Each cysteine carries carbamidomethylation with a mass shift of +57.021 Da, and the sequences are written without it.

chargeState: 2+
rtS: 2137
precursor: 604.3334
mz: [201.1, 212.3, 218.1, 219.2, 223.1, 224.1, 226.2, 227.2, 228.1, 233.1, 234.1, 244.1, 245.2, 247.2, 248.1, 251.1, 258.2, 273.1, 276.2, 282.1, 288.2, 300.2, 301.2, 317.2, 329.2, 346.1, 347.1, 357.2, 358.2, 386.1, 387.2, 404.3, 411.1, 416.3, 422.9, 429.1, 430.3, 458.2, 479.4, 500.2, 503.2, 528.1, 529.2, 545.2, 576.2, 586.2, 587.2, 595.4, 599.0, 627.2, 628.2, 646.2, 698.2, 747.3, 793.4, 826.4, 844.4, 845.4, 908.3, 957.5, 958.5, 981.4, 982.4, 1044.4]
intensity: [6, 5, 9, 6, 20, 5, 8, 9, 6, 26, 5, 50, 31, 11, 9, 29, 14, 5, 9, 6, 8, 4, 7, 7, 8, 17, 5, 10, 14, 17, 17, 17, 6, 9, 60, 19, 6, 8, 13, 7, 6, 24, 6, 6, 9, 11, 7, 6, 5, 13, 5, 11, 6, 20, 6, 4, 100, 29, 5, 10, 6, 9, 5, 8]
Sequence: YSLPTTEVVAK
Estimated confidence: high, 99%
Molecular formula: C55H90N12O18; Calculated mass: 1206.6496 Da; Error: +2.2 ppm; Intensity explained: 47%; Protein: 6-carboxy-5,6,7,8-tetrahydropterin synthase (queD, O31676); Observed mass: 1206.652 Da; Residues the ladder does not order: Y1-S2, A10-K11
Peak annotations:
m/z 844.4: y8
m/z 422.9: y8^2+
m/z 845.4: y8 13C
m/z 251.1: b2
m/z 233.1: b2-18
m/z 747.3: y7
m/z 223.1: a2
m/z 346.1: b3-18
m/z 479.4: y9^2+
m/z 646.2: y6
m/z 957.5: y9
m/z 218.1: y2
m/z 416.3: y4
m/z 317.2: y3
m/z 545.2: y5
m/z 201.1: y2-17
m/z 595.4: precursor-18^2+
m/z 958.5: y9 13C
m/z 273.1: y5^2+
m/z 826.4: y8-18
m/z 300.2: y3-17

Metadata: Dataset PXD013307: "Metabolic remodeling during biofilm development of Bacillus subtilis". The sample was obtained from Bacillus subtilis subsp. subtilis NCIB 3610 = ATCC 6051 = DSM 10. Sample conditions: strain: NCIB 3610; material: pellicle biofilm cells; time: 32 h. The protease used was trypsin. For these spectra the fragmentation method was HCD. The fragment scans are low resolution (about ±0.5 m/z).